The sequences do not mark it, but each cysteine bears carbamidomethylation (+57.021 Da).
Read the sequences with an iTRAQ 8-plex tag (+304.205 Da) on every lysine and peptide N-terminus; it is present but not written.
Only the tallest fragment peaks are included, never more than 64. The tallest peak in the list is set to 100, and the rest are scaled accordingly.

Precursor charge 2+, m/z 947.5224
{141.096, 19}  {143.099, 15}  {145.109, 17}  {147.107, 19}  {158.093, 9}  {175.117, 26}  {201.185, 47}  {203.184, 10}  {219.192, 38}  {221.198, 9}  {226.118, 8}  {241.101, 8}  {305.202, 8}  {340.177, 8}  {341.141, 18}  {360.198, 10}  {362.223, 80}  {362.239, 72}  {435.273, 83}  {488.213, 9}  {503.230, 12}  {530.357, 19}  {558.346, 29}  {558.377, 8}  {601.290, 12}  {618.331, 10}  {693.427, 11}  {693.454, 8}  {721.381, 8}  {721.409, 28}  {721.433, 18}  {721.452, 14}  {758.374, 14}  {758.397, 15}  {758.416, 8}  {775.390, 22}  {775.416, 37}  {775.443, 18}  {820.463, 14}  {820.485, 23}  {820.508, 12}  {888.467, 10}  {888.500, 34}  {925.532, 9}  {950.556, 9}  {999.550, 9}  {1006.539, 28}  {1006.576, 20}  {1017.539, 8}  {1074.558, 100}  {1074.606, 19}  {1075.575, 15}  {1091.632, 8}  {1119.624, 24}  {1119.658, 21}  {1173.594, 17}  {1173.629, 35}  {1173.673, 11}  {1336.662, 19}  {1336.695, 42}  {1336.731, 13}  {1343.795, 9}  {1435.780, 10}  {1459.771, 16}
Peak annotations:
mz,ion
175.117,y1 +R
435.273,y3 +FL
775.416,y6 +PQD
888.500,y7 +L
1017.539,y8 +E
1074.558,y9 +G
1173.629,y10 +V
1336.695,y11 +Y
1435.780,y12 +V
362.239,b1 +G
558.346,b3 +PV
721.409,b4 +Y
820.485,b5 +V
1006.539,b7 +GE
1119.624,b8 +L
1459.771,b11 +PQD
158.093,y1-NH3
758.374,y6-NH3
758.397,y13-NH3++
530.357,a3
693.427,a4
226.118,PQ internal
488.213,PQDF internal
Peptide: GPVYVGELPQDFLR
Confidence: 99%
Mods: only the fixed ones
Precursor error: -0.0 ppm
Share of listed intensity explained: 51%
Bond coverage: 10 of 13
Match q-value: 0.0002
From protein: Toll interacting protein (TOLLIP, A0ABI7W756)
Location: 10-23
Neutral mass: 1893.030 Da

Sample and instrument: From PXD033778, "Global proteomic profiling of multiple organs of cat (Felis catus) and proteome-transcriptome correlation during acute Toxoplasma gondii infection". The sample comes from Felis catus. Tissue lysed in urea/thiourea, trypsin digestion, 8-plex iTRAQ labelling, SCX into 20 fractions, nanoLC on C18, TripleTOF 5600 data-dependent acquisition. Experimental condition: time: 7 days post-infection. The proteins underwent trypsin digestion. Note that the instrument was TripleTOF 5600.